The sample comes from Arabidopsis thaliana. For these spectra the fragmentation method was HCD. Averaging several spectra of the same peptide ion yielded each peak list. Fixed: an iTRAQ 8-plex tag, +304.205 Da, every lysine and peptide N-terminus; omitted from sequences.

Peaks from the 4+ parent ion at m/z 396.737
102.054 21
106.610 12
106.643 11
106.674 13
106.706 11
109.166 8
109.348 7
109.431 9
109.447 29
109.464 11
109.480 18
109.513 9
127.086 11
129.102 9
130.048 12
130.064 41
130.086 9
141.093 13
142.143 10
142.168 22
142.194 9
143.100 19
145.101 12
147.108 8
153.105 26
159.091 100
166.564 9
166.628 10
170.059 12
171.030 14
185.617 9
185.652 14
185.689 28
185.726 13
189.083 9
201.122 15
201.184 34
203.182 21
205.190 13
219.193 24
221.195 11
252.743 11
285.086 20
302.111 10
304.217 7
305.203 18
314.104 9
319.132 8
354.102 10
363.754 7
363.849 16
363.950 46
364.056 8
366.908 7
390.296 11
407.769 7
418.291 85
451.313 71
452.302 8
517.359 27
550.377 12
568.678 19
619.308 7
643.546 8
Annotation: y(1) at 451.313, y(2) at 550.377, b(1) at 418.291, b(2) at 517.359, a(1) at 390.296, Imm-E at 102.054, Imm-W at 159.091
Possible identities: {"IVWDSEVK": "99%"}
Mods: only the fixed ones | Chemical formula: C59[13C]14H118N16[15N]2O20 | Bond coverage: 4 of 7 | Source protein: ATP synthase epsilon chain, chloroplastic (atpE, P09468) | Residues: 13-20 | Protein's organism: Arabidopsis thaliana